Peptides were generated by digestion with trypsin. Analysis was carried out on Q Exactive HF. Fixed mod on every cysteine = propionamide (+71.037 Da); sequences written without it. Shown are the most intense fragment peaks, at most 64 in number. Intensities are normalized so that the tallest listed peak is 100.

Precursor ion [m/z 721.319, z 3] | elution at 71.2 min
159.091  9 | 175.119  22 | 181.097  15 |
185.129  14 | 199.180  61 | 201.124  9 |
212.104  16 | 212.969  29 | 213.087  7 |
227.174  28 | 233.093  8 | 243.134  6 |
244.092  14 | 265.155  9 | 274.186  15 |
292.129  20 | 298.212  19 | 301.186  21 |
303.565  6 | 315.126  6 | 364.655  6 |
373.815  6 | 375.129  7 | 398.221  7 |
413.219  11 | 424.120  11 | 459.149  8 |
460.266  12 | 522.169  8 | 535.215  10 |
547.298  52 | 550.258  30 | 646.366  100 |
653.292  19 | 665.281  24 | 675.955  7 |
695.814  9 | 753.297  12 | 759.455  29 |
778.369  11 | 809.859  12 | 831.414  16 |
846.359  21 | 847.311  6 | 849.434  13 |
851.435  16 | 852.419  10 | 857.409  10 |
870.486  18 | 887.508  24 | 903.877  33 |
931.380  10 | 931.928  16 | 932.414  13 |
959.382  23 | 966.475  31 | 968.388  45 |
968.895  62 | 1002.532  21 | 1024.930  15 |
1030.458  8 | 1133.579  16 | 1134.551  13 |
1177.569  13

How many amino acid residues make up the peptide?
Residues: 17.

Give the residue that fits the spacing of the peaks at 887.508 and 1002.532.
The spacing comes out at 115.024. That corresponds to aspartate (D), residue mass 115.027.

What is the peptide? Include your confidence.
YQNEAM(+15.99)EM(+15.99)MDQIVSWVR - 95%

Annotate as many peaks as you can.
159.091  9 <imm(W)> | 175.119  22 <y(1)> | 181.097  15 <n/a> |
185.129  14 <n/a> | 199.180  61 <n/a> | 201.124  9 <n/a> |
212.104  16 <n/a> | 212.969  29 <n/a> | 213.087  7 <n/a> |
227.174  28 <n/a> | 233.093  8 <n/a> | 243.134  6 <n/a> |
244.092  14 <n/a> | 265.155  9 <n/a> | 274.186  15 <y(2)> |
292.129  20 <b(2)> | 298.212  19 <n/a> | 301.186  21 <n/a> |
303.565  6 <n/a> | 315.126  6 <n/a> | 364.655  6 <n/a> |
373.815  6 <n/a> | 375.129  7 <n/a> | 398.221  7 <n/a> |
413.219  11 <n/a> | 424.120  11 <int(M(+15.99)EM(+15.99))> | 459.149  8 <n/a> |
460.266  12 <y(3)> | 522.169  8 <int(M(+15.99)MDQ)> | 535.215  10 <b(4)> |
547.298  52 <y(4)> | 550.258  30 <n/a> | 646.366  100 <y(5)> |
653.292  19 <n/a> | 665.281  24 <n/a> | 675.955  7 <n/a> |
695.814  9 <n/a> | 753.297  12 <n/a> | 759.455  29 <y(6)> |
778.369  11 <n/a> | 809.859  12 <n/a> | 831.414  16 <n/a> |
846.359  21 <n/a> | 847.311  6 <n/a> | 849.434  13 <n/a> |
851.435  16 <n/a> | 852.419  10 <n/a> | 857.409  10 <n/a> |
870.486  18 <y(7)-NH3> | 887.508  24 <y(7)> | 903.877  33 <n/a> |
931.380  10 <n/a> | 931.928  16 <n/a> | 932.414  13 <n/a> |
959.382  23 <n/a> | 966.475  31 <n/a> | 968.388  45 <n/a> |
968.895  62 <n/a> | 1002.532  21 <y(8)> | 1024.930  15 <n/a> |
1030.458  8 <n/a> | 1133.579  16 <y(9)> | 1134.551  13 <n/a> |
1177.569  13 <n/a>
Looks chimeric with: ALLLVYDPDYMK [z=2] - b(2) 185.13, b(3) 298.21, y(5) 653.29, y(7) 931.38, y(8) 1030.46